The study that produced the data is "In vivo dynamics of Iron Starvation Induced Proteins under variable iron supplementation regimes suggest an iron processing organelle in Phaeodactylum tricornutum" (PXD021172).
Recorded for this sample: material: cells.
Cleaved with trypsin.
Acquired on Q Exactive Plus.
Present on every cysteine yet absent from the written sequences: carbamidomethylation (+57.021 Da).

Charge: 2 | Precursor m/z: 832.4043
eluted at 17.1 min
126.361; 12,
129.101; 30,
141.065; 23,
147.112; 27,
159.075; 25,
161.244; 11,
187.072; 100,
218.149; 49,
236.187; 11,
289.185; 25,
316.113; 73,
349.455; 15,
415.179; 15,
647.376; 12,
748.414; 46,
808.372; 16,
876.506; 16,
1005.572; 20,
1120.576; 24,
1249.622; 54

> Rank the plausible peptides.
  GEEVEDEKTATSVAAK - 0.99

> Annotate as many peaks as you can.
147.11: y1; 218.15: y2; 289.19: y3; 647.38: y7; 748.41: y8; 876.51: y9; 1005.57: y10; 1120.58: y11; 1249.62: y12; 187.07: b2; 316.11: b3; 415.18: b4; 129.10: y1-H2O; 159.08: a2

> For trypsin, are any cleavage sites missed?
Yes, 1; the enzyme did not cut after K8.

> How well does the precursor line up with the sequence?
That is an error of -0.5 ppm, since the calculated m/z is 832.4047.